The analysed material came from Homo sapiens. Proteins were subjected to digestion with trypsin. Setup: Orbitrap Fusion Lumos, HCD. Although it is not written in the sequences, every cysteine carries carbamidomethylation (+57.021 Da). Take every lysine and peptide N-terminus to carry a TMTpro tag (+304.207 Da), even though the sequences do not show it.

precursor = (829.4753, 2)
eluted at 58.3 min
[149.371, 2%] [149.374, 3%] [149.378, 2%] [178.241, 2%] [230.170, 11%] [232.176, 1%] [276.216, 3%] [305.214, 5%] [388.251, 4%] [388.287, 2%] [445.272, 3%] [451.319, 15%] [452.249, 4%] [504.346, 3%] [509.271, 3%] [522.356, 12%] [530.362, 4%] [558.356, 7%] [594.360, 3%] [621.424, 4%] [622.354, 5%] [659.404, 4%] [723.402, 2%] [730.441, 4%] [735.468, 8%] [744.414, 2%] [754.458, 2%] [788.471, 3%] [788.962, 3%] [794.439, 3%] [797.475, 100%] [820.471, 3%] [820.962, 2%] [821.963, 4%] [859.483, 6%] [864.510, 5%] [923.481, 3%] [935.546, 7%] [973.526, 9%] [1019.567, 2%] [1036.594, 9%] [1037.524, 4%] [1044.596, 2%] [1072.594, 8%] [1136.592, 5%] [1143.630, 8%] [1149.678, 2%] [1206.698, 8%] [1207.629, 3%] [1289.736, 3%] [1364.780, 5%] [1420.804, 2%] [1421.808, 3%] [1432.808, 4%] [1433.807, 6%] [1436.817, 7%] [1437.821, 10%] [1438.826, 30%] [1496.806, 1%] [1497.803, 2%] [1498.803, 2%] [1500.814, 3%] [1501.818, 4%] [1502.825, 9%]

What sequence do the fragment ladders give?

In neutral form, the 2+ precursor at m/z 829.4753 has a mass of 1656.936 Da.

The y series goes from the C-terminus, and its starting value is water plus a proton (19.018):
y1 451.319: +432.301 = K(+304.21)
y2 522.356: +71.037 = A
y3 621.424: +99.068 = V
y4 735.468: +114.044 = N
y5 864.510: +129.042 = E
y6 935.546: +71.036 = A
y7 1036.594: +101.048 = T
y8 1149.678: +113.084 = L/I
y9 1206.698: +57.020 = G
Taking the last y ion from MH+ leaves 451.25 = M(+15.99) with the terminal +304.21

b series, read from the N-terminus, starting from a proton (1.007):
b1 452.249: +451.242 = M(+15.99) with the terminal +304.21
b2 509.271: +57.022 = G
b3 622.354: +113.083 = L/I
b4 723.402: +101.048 = T
b5 794.439: +71.037 = A
b6 923.481: +129.042 = E
b7 1037.524: +114.043 = N
b8 1136.592: +99.068 = V
b9 1207.629: +71.037 = A
From: last b ion; to: whole peptide (MH+ - H2O); difference: 432.30 = K(+304.21)

We match the spectrum to M[+15.9949]GITAENVAK, calculated mass 1656.937 Da. Note that the steps do not separate L from I.

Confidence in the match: secure, 99%
Ions assigned: 451.32 [y1] | 522.36 [y2] | 621.42 [y3] | 735.47 [y4] | 864.51 [y5] | 935.55 [y6] | 1036.59 [y7] | 1149.68 [y8] | 1206.70 [y9] | 452.25 [b1] | 509.27 [b2] | 622.35 [b3] | 723.40 [b4] | 794.44 [b5] | 923.48 [b6] | 1037.52 [b7] | 1136.59 [b8] | 1207.63 [b9] | 504.35 [y2-H2O] | 1019.57 [y7-NH3] | 445.27 [b2-CH4SO] | 558.36 [b3-CH4SO] | 659.40 [b4-CH4SO] | 730.44 [b5-CH4SO] | 859.48 [b6-CH4SO] | 973.53 [b7-CH4SO] | 1072.59 [b8-CH4SO] | 1143.63 [b9-CH4SO] | 594.36 [a3] | 797.48 [precursor-CH4SO++] | 820.47 [precursor-H2O++] | 820.96 [precursor-NH3++] | 305.21 [whole tag]